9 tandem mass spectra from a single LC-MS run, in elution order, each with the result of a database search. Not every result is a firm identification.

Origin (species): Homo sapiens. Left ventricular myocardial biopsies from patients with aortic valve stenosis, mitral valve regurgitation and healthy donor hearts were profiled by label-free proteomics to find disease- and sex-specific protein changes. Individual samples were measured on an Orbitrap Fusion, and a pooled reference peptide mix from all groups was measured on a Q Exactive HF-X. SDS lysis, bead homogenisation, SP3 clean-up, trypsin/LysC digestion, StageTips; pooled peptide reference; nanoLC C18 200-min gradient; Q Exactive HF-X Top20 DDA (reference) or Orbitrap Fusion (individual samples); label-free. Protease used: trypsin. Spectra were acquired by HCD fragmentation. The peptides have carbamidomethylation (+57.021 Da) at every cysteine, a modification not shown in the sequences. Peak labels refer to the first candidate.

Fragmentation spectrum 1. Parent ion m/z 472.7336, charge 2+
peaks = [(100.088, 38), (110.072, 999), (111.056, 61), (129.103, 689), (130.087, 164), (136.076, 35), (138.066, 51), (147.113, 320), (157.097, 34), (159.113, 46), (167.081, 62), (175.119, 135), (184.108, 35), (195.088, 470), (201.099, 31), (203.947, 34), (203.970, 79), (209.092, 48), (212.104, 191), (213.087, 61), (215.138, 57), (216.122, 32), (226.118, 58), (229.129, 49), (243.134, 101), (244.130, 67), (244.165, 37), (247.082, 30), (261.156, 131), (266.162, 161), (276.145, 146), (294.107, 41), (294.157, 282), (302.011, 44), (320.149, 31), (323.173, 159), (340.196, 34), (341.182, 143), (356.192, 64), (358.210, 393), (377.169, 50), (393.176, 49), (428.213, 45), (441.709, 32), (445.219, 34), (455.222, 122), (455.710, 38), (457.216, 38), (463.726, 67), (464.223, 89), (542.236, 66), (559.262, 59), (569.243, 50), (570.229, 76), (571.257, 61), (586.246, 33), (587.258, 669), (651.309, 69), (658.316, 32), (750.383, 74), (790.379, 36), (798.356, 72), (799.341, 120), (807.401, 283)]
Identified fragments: no ion series assigned
Candidate sequences: no confident match

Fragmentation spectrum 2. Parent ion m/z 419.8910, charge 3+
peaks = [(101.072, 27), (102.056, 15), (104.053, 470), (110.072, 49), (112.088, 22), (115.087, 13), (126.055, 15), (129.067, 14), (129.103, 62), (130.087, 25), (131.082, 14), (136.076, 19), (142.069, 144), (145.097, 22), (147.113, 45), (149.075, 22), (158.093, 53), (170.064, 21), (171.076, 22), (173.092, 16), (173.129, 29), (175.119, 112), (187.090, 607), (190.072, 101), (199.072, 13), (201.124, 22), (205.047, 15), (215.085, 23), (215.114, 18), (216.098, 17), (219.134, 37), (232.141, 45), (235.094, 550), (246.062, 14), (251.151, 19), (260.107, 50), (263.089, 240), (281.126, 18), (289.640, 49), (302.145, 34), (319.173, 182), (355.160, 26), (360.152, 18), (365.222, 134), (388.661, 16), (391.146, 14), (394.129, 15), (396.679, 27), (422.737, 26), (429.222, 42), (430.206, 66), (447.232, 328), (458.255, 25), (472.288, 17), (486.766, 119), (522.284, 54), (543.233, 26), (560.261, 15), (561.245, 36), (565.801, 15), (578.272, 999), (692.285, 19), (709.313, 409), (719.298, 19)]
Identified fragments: no ion series assigned
Candidate sequences: not identified

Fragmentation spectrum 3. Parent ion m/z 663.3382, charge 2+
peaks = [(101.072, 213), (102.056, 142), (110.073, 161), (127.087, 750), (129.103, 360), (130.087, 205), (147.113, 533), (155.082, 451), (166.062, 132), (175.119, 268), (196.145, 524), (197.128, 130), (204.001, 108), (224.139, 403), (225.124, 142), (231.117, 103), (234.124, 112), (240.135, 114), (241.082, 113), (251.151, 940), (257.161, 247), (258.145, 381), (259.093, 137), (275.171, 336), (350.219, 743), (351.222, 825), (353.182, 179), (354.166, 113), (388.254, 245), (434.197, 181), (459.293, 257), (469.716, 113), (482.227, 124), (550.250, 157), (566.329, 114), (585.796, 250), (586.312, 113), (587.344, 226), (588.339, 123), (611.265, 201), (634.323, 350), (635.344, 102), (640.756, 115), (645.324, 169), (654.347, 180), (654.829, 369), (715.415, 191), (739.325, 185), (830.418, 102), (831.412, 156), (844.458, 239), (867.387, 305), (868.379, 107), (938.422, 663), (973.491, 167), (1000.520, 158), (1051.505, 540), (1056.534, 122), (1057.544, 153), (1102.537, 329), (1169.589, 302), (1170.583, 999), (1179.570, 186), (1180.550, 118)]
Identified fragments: y1 147.11 | y2 275.17 | y3 388.25 | y4 459.29 | y5 587.34 | y6 715.42 | y7 844.46 | y8 973.49 | b3 353.18 | b4 482.23 | b5 611.27 | b6 739.33 | b7 867.39 | b8 938.42 | b9 1051.51 | b10 1179.57 | y1-H2O 129.10 | y1-NH3 130.09 | y2-H2O 257.16 | y2-NH3 258.15 | b2-H2O 224.14 | b2-NH3 225.12 | a1 101.07 | prec-NH3++ 654.83 | internal-LE[Dehydrated]E 354.17 | Imm-E 102.06
Candidate sequences:
1) QLE[Dehydrated]EEQQALQK - medium, 65%
2) QLEE[Dehydrated]EQQALQK - very low, 10%
3) another sequence or form - very low, 25%

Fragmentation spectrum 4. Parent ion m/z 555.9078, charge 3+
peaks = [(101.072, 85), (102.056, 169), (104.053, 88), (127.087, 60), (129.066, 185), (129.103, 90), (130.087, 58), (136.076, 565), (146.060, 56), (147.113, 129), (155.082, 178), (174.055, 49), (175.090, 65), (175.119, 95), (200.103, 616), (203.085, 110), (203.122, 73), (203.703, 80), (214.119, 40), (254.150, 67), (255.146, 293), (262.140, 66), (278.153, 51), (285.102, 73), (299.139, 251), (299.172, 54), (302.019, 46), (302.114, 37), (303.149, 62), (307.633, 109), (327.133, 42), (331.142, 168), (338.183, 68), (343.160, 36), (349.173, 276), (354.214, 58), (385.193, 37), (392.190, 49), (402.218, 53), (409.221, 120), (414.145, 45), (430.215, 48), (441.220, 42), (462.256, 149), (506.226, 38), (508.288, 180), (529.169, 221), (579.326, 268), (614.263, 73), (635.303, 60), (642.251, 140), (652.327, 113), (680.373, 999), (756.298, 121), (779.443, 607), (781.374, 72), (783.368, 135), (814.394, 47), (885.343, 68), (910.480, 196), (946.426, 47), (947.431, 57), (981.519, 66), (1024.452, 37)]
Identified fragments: y1 147.11 | y2 262.14 | y3 349.17 | y3++ 175.09 | y4 462.26 | y5 652.33 | y6 781.37 | y8 1024.45 | b2 285.10 | b3 414.15 | b4 529.17 | b5 642.25 | b6 756.30 | b7 885.34 | y1-H2O 129.10 | y1-NH3 130.09 | y5-NH3 635.30 | a5 614.26 | internal-DIN 343.16 | internal-W[Trp->Kynurenin]ISD 506.23 | Imm-E 102.06 | Imm-M 104.05
Candidate sequences:
1) M[Oxidation]HEDINEEW[Trp->Kynurenin]ISDK - fairly high, 85%
2) another sequence or form - very low, 15%
Molecular formula: C69H104N18O28S
Species: Homo sapiens

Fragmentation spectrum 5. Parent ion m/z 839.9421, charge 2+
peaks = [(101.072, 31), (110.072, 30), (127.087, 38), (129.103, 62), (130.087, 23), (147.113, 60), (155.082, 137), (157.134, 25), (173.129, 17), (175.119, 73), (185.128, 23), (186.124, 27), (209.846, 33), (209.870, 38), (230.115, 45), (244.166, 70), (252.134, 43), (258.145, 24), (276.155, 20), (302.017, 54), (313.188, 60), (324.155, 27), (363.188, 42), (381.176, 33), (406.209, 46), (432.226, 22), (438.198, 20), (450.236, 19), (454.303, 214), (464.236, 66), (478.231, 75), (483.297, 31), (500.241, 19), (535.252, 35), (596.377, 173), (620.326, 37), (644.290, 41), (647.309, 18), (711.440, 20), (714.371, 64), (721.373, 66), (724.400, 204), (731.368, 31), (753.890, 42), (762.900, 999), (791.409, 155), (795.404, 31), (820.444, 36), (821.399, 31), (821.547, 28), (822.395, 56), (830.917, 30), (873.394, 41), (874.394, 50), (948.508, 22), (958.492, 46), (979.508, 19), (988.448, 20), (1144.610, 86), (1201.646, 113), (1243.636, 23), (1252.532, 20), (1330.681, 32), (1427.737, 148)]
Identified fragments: y1 147.11 | y2 276.16 | y3 363.19 | y4 464.24 | y6 620.33 | y7 721.37 | y8 820.44 | y9 948.51 | y11 1144.61 | y12 1201.65 | y13 1330.68 | y14 1427.74 | y14++ 714.37 | y15++ 762.90 | y16++ 791.41 | b2 155.08 | b3 252.13 | b5 478.23 | b6 535.25 | b8 731.37 | b10 958.49 | y1-H2O 129.10 | y1-NH3 130.09 | y2-H2O 258.15 | y15-H2O++ 753.89 | a2 127.09 | a5 450.24 | internal-PPE 324.16 | internal-GPPE 381.18 | Imm-Q 101.07
Candidate sequences:
1) PGPPEGPVQVTGVTSEK - fairly high, 90%
Molecular formula: C73H119N19O26
Species: Homo sapiens

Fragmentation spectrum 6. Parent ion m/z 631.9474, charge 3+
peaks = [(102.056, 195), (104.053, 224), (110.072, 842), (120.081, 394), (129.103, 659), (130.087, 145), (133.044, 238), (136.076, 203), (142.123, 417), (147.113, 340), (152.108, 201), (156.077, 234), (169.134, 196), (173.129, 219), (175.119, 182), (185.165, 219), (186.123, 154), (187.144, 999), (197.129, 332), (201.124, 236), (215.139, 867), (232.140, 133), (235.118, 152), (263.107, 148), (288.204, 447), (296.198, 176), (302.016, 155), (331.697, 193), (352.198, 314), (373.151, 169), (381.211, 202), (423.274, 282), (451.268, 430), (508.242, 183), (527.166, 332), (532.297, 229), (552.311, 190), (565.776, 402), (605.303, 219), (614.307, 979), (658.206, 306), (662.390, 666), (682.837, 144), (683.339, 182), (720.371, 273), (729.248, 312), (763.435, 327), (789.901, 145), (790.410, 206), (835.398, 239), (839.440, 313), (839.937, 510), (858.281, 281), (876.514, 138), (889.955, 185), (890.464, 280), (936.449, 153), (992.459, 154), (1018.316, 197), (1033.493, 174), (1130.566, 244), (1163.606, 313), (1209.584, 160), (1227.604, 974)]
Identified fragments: y1 147.11 | y3 381.21 | y6 662.39 | y6++ 331.70 | y7 763.44 | y8 876.51 | b4 527.17 | b5 658.21 | b6 729.25 | b7 858.28 | b8 1018.32 | y1-H2O 129.10 | y1-NH3 130.09 | y2-NH3 201.12 | Imm-E 102.06 | Imm-M 104.05 | Imm-H 110.07 | Imm-C(cam) 133.04 | Imm-Y 136.08
Candidate sequences:
1) HN[Deamidated]NCMAECLTPAIYAK - medium, 65%
2) HNN[Deamidated]CMAECLTPAIYAK - very low, 35%
Species: Homo sapiens

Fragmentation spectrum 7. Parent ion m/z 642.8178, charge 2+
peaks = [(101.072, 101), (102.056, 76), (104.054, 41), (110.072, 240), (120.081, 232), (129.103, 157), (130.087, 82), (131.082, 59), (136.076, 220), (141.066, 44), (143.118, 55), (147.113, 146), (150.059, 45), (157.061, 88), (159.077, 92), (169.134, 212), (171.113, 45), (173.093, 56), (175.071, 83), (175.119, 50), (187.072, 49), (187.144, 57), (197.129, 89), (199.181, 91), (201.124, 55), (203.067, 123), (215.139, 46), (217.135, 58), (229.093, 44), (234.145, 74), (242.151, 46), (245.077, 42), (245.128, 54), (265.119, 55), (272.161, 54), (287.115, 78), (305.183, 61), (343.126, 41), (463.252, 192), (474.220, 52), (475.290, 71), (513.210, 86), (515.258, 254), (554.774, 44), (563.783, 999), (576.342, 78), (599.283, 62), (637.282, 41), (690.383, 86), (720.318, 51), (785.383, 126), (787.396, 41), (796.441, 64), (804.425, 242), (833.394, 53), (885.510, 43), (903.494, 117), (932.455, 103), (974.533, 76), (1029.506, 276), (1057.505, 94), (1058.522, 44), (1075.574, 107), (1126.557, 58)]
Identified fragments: y1 147.11 | y4 599.28 | y6 785.38 | y7 932.46 | y8 1029.51 | y8++ 515.26 | y9 1126.56 | y9++ 563.78 | b2 159.08 | y1-H2O 129.10 | y1-NH3 130.09 | y9-H2O++ 554.77 | b2-H2O 141.07 | a2 131.08 | Imm-F 120.08
Candidate sequences:
1) GTPPFSVSW[Dioxidation]FK - fairly high, 85%
2) another sequence or form - very low, 15%
Molecular formula: C62H85N13O17
Species: Homo sapiens

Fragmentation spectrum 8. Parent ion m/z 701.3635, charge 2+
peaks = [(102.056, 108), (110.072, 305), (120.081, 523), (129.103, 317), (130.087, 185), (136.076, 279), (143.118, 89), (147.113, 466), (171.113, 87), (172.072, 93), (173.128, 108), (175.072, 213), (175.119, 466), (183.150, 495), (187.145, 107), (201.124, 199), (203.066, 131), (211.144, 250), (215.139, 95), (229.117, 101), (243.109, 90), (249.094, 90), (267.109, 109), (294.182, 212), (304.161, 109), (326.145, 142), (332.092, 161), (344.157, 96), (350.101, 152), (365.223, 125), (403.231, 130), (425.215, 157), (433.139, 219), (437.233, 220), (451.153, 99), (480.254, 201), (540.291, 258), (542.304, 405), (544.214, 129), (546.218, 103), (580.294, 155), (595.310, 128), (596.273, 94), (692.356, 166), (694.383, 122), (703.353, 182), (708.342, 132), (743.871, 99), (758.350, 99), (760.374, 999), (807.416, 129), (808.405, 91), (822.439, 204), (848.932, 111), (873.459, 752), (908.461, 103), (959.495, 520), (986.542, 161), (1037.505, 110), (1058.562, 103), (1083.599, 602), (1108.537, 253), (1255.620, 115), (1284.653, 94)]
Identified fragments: y1 147.11 | y2 294.18 | y3 365.22 | y5 595.31 | y6 694.38 | y7 822.44 | y8 959.50 | y8++ 480.25 | y9 1058.56 | b3 172.07 | b4 243.11 | b5 344.16 | b7 580.29 | b8 708.34 | b9 807.42 | b10 908.46 | b11 1037.51 | b12 1108.54 | b13 1255.62 | y1-H2O 129.10 | y1-NH3 130.09 | b5-H2O 326.15 | b6-H2O 425.22 | prec-H2O++ 692.36 | Imm-E 102.06 | Imm-H 110.07 | Imm-F 120.08
Candidate sequences:
1) GGGATVHQVTEAFK - high, 99%
Molecular formula: C61H96N18O20
Species: Homo sapiens
Specificity: one end was not made by the enzyme

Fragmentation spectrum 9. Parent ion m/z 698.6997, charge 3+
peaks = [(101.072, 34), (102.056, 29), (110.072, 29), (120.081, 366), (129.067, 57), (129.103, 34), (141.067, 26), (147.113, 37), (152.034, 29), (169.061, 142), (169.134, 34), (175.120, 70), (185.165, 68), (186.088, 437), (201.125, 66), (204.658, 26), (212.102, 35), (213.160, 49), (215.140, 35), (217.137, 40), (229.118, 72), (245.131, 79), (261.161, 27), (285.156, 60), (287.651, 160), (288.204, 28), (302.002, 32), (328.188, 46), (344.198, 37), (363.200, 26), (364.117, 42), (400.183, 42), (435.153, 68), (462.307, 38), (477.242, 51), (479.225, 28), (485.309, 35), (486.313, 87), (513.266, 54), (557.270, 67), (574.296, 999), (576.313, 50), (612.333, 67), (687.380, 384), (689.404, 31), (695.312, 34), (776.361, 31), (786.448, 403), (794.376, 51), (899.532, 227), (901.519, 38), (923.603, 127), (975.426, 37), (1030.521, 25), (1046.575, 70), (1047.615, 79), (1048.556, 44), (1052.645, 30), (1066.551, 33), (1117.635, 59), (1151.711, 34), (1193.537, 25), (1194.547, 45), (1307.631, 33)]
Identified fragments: y1 175.12 | y3 363.20 | y4 477.24 | y5 574.30 | y5++ 287.65 | y6 687.38 | y7 786.45 | y8 899.53 | y10 1117.64 | b2 186.09 | b3 285.16 | b4 400.18 | b5 513.27 | b6 612.33 | y5-NH3 557.27 | b2-NH3 169.06 | internal-LV-CO 185.17 | internal-DL-CO 201.13 | internal-PN 212.10 | internal-LV 213.16 | internal-DL 229.12 | internal-FL 261.16 | internal-VDL 328.19 | internal-DTM[Oxidation] 364.12 | internal-DTM[Oxidation]A 435.15 | Imm-Q 101.07 | Imm-F 120.08
Candidate sequences:
1) GQVDLVDTM[Oxidation]AFLVIPNSTR picked at isotope +2 - high, 99%
Molecular formula: C91H150N24O30S
Species: Homo sapiens